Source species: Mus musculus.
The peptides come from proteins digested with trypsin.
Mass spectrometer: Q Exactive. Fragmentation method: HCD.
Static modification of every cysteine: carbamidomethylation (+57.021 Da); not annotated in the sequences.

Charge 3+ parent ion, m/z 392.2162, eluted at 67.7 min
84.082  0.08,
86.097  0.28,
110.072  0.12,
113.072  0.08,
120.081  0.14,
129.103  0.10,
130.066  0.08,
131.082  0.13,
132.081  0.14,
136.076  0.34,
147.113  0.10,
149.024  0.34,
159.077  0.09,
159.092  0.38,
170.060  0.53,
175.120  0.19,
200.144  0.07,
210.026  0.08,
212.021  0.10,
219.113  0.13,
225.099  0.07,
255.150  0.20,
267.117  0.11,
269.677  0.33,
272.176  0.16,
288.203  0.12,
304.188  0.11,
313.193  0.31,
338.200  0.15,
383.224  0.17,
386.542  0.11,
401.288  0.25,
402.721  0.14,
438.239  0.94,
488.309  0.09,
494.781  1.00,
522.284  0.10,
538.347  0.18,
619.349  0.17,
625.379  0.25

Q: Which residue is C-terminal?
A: R = arginine.

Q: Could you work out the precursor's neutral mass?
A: Neutral mass = 3 × (m/z − 1.00728) = 1173.627 Da.

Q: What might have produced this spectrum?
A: WLAESIRSGR (99%)

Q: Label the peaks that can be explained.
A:
* 175.120 = y1
* 338.200 = y6++
* 402.721 = y7++
* 438.239 = y8++
* 494.781 = y9++
* 272.176 = a2
* 386.542 = parent-NH3+++
* 86.097 = imm(L/I)
* 159.092 = imm(W)

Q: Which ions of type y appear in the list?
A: y1, y6, y7, y8 and y9.

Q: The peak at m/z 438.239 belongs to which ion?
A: The ion at m/z 438.239 is y8++, corresponding to the last 8 residues (AESIRSGR), charge 2+.

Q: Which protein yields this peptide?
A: Thiosulfate sulfurtransferase (Tst, P52196), residues 15 to 24.